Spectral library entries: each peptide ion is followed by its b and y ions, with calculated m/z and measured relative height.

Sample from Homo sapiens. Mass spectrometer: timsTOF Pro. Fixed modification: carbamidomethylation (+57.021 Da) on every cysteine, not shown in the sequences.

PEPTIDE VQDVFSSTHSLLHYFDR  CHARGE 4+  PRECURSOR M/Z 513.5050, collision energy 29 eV
437.214; 100 <y3>
600.278; 9 <y4>
676.330; 93 <b6>
731.857; 95 <y12^2>
737.337; 54 <y5>
805.392; 55 <y13^2>
850.421; 37 <y6>
1050.537; 50 <y8>

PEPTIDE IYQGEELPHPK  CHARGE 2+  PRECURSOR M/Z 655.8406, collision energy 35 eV
381.224; 100 <y3>
591.361; 48 <y5>
720.320; 33 <b6>
720.404; 31 <y6>
849.446; 29 <y7>
906.468; 58 <y8>
1034.526; 57 <y9>
1197.590; 21 <y10>

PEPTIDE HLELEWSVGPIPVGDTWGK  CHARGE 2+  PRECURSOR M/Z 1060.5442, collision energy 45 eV
251.150; 68 <b2>
380.193; 66 <b3>
493.277; 98 <b4>
622.320; 93 <b5>
663.310; 63 <y6>
808.399; 100 <b6>
859.431; 86 <y8>
1051.521; 75 <b9>
1126.589; 33 <y11>
1225.658; 28 <y12>
1261.658; 77 <b11>
1312.690; 16 <y13>

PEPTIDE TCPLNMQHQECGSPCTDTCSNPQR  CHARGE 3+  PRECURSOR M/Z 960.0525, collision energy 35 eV
400.230; 66 <y3>
514.273; 72 <y4>
668.274; 100 <y11^2>
700.281; 53 <b11^2>
711.790; 93 <y12^2>
772.308; 100 <b13^2>
820.317; 76 <y14^2>
862.384; 25 <y7>
977.411; 69 <y8>
982.423; 19 <b8>
1017.397; 60 <y17^2>
1078.458; 58 <y9>
1110.482; 42 <b9>
1309.036; 91 <y22^2>

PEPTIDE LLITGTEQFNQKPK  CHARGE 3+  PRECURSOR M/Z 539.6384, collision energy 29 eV
441.307; 85 <b4>
500.319; 73 <y4>
509.769; 76 <y8^2>
560.293; 85 <y9^2>
588.804; 76 <y10^2>
614.362; 66 <y5>
639.328; 88 <y11^2>
695.870; 100 <y12^2>
761.430; 8 <y6>
889.489; 61 <y7>
1018.532; 71 <y8>
1176.601; 68 <y10>
1277.648; 92 <y11>

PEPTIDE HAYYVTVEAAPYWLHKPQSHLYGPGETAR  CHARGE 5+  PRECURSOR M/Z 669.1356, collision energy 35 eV
372.167; 55 <b3>
533.268; 52 <y5>
535.230; 67 <b4>
550.778; 95 <y10^2>
630.321; 58 <y6>
634.298; 95 <b5>
687.342; 41 <y7>
735.346; 23 <b6>
770.897; 86 <y14^2>
834.414; 57 <b7>
839.426; 100 <y15^2>
850.405; 47 <y8>
895.968; 65 <y16^2>
963.457; 51 <b8>
963.489; 35 <y9>
989.008; 57 <y17^2>
1119.066; 60 <y19^2>
1187.580; 42 <y11>
1254.625; 66 <y22^2>
1412.692; 39 <y13>